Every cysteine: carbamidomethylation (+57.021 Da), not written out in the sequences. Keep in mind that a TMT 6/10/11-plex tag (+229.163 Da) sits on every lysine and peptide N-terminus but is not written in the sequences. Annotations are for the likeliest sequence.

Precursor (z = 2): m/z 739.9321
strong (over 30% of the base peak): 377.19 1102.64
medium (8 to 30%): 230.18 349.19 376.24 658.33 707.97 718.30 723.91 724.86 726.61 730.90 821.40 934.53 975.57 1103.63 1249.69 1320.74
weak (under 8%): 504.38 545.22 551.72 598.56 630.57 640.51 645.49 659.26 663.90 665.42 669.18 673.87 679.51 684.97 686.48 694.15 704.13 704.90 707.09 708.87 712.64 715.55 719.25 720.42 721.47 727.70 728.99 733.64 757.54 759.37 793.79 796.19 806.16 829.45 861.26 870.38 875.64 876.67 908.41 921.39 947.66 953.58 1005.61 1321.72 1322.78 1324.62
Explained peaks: y1 at 376.24, y2 at 504.38, y4 at 720.42, y5 at 821.40, y6 at 934.53, y7 at 1005.61, y8 at 1102.64, b1 at 377.19, b3 at 545.22, b4 at 658.33, b5 at 759.37, b7 at 975.57, b8 at 1103.63, b4-H2O at 640.51, a1 at 349.19, prec-H2O²⁺ at 730.90, b4 13C at 659.26
Assignment: FPALTSEQK
Chance of being right: 0.99
Modifications: only the fixed ones
Chemical formula: C62[13C]8H113N13[15N]2O19
Error: -3.4 ppm
Backbone bonds with an ion: 7 of 8
Protein: Fructose-bisphosphate aldolase B (Aldob, P00884)
Location: 5-13
Neutral mass: 1477.850 Da
Stretches of unproven order: S6-E7

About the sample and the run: Species of origin: Rattus norvegicus. Experimental condition: strain: Han Wistar (RjHan:WI); time: 12 weeks on diet; diet: CDAA and CSAA animals mixed in one TMT plex. The peptides result from digestion with trypsin. Which instrument and fragmentation? Orbitrap Fusion Lumos and CID. Fragment masses are of low resolution, good to about 0.5 m/z.